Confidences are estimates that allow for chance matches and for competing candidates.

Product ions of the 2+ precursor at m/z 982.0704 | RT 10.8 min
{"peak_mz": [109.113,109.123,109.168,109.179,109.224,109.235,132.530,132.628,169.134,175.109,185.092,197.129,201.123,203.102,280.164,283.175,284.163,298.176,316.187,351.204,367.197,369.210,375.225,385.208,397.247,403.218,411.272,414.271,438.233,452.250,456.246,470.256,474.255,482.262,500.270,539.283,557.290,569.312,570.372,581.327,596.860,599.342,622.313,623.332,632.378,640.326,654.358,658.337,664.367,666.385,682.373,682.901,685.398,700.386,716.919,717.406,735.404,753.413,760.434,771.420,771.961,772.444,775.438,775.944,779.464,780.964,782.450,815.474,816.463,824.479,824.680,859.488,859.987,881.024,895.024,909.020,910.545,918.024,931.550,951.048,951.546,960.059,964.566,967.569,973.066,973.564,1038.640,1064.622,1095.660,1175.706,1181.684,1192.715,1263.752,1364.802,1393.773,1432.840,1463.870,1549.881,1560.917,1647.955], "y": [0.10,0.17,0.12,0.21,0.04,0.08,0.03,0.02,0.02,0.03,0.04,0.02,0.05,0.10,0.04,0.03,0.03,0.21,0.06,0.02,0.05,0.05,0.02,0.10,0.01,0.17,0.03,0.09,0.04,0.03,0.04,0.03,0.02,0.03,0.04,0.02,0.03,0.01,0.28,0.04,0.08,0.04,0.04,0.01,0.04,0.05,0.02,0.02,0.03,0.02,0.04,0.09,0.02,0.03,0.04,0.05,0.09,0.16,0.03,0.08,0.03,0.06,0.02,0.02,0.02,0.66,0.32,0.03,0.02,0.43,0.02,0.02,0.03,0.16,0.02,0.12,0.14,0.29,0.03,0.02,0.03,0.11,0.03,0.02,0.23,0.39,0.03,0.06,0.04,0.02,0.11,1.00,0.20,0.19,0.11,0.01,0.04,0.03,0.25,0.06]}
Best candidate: TTISPVTAPGKKPDRPAVK, 0.99
PTMs: none; Elemental formula: C87H151N25O26; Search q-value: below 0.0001; Measured neutral mass: 1962.126 Da
Assignments: 414.271 is y4; 570.372 is y5 +R; 685.398 is y6 +D; 782.450 is y7 +P; 910.545 is y8 +K; 1038.640 is y9 +K; 1095.660 is y10 +G; 1192.715 is y11 +P; 596.860 is y11(2+); 1263.752 is y12 +A; 632.378 is y12(2+); 1364.802 is y13 +T; 682.901 is y13(2+); 1463.870 is y14 +V; 1560.917 is y15 +P; 780.964 is y15(2+); 1647.955 is y16 +S; 824.479 is y16(2+); 881.024 is y17(2+) +I; 931.550 is y18(2+) +T; 203.102 is b2 +TT; 316.187 is b3 +I; 403.218 is b4 +S; 500.270 is b5 +P; 599.342 is b6 +V; 700.386 is b7 +T; 771.420 is b8 +A; 1181.684 is b12; 1393.773 is b14 +PD; 1549.881 is b15 +R; 775.438 is b15(2+); 859.488 is b17(2+) +PA; 909.020 is b18(2+) +V; 397.247 is y4-17; 771.961 is y15-18(2+); 772.444 is y15-17(2+); 815.474 is y16-18(2+); 185.092 is b2-18; 298.176 is b3-18; 385.208 is b4-18; 482.262 is b5-18; 581.327 is b6-18; 682.373 is b7-18; 753.413 is b8-18; 175.109 is a2; 375.225 is a4; 973.066 is precursor-18(2+); 973.564 is precursor-17(2+); 169.134 is int PV-28; 197.129 is int PV; 201.123 is int IS; 283.175 is int PGK; 284.163 is int SPV; 369.210 is int PVTA; 411.272 is int PGKK; 775.944 is b15(2+) M+1; 859.987 is b17(2+) M+1

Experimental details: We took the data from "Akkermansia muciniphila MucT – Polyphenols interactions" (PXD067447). The sample material stems from Akkermansia muciniphila ATCC BAA-835. Sample conditions: strain: MucT (ATCC BAA-835); material: cells; medium: basal medium; treatment: vehicle control; time: 21 h. The digest was prepared with trypsin. The mass spectrometer used was Orbitrap Exploris 480, with HCD as the fragmentation method.